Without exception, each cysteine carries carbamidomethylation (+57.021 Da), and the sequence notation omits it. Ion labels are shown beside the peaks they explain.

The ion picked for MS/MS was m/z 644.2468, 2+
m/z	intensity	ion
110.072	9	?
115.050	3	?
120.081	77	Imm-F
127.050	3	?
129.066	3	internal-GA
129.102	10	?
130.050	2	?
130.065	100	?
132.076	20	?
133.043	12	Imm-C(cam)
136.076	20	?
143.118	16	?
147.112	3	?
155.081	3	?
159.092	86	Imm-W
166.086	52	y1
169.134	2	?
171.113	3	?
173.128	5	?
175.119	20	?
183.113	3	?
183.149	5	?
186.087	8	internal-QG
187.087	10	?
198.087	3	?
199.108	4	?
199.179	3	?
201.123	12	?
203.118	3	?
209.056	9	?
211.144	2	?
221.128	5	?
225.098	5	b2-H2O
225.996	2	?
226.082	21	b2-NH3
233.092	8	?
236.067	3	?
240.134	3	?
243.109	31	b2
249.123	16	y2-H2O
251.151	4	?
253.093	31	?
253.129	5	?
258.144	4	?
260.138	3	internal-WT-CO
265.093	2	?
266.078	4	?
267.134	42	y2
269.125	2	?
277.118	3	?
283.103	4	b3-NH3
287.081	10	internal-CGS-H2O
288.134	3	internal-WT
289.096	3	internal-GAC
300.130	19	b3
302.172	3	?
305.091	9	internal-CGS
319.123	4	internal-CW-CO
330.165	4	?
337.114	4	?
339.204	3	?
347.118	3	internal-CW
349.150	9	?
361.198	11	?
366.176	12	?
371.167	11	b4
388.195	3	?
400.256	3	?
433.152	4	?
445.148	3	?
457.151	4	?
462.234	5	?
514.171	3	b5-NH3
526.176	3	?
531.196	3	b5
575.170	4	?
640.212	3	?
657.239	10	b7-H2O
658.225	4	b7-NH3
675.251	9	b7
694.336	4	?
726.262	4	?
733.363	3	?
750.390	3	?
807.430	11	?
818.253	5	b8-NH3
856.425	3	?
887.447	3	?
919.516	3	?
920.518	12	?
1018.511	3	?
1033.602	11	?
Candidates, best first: {"NQGACGSCWTF": "near certain"}
Elemental formula: C53H74N16O18S2
Theoretical neutral mass: 1286.4808 Da
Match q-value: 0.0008
Protein: Pro-cathepsin H (CTSH, P09668)
Organism: Homo sapiens
Precursor neutral mass: 1286.479 Da
Peptide ends: one end was not made by the enzyme
Residues whose order the peaks leave open: N1-Q2, G6-S7, C8-W9

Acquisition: Organism: Homo sapiens. The sample: material: sputum. The protein sample was treated with trypsin for digestion. Recorded on Q Exactive HF.